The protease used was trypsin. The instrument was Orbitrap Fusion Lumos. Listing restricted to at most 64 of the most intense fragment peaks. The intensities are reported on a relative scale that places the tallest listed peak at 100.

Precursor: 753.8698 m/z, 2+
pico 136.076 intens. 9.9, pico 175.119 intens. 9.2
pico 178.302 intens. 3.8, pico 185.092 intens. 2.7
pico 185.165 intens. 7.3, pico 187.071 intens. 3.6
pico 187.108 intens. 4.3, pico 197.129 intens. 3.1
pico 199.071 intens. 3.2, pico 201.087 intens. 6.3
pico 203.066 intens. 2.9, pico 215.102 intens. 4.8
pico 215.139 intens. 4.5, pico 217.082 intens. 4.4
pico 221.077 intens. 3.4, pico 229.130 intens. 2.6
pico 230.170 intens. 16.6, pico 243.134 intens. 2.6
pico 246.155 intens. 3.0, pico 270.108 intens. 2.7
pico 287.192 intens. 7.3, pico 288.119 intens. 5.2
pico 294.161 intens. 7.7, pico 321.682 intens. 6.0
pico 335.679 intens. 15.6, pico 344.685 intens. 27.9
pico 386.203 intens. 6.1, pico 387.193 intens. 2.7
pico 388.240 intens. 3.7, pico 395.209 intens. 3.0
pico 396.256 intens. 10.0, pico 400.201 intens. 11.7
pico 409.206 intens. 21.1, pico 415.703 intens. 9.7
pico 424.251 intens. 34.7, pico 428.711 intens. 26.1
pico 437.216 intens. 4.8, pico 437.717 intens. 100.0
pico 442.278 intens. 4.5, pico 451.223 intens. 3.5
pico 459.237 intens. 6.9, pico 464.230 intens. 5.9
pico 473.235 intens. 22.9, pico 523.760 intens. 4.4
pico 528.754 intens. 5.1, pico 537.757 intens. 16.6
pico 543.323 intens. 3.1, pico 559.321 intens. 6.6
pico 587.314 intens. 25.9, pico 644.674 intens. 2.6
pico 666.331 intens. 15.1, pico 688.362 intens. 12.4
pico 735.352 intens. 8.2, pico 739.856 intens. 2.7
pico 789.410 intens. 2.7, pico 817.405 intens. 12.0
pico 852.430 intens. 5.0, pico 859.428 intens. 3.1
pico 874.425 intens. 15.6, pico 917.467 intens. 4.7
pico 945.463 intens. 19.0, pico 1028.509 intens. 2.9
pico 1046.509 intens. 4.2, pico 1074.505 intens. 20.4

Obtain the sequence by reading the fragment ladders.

Given a precursor m/z of 753.8698 and a charge of 2+, the neutral mass equals 1505.725 Da.

b series from the N-terminal end, starting value H+ (1.007):
b1 287.192: +286.185 = G with the terminal +229.16
b2 424.251: +137.059 = H
b3 587.314: +163.063 = Y
b4 688.362: +101.048 = T
b5 817.405: +129.043 = E
b6 874.425: +57.020 = G
b7 945.463: +71.038 = A
b8 1074.505: +129.042 = E
Gap between the last b ion and the whole peptide (MH+, less water): 414.22 = a stretch that the mass alone does not identify

Partial sequence: [TMT6plex]-GHYTEGAE[414.22].

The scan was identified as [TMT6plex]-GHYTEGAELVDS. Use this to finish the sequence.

414.22: LVDS, 414.211 by calculation
The peptide's calculated mass is 1505.720 Da.

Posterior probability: 99%
Annotation:
- 221.077: y2
- 287.192: b1
- 424.251: b2
- 587.314: b3
- 688.362: b4
- 817.405: b5
- 874.425: b6
- 437.717: b6²⁺
- 945.463: b7
- 473.235: b7²⁺
- 1074.505: b8
- 537.757: b8²⁺
- 203.066: y2-H2O
- 428.711: b6-H2O²⁺
- 464.230: b7-H2O²⁺
- 528.754: b8-H2O²⁺
- 396.256: a2
- 559.321: a3
- 789.410: a5
- 917.467: a7
- 1046.509: a8
- 187.071: internal-EG
- 187.108: internal-VD-CO
- 201.087: internal-AE
- 215.102: internal-VD
- 215.139: internal-EL-CO
- 243.134: internal-EL
- 270.108: internal-TEG-H2O
- 288.119: internal-TEG
- 136.076: Imm-Y
- 230.170: tag ion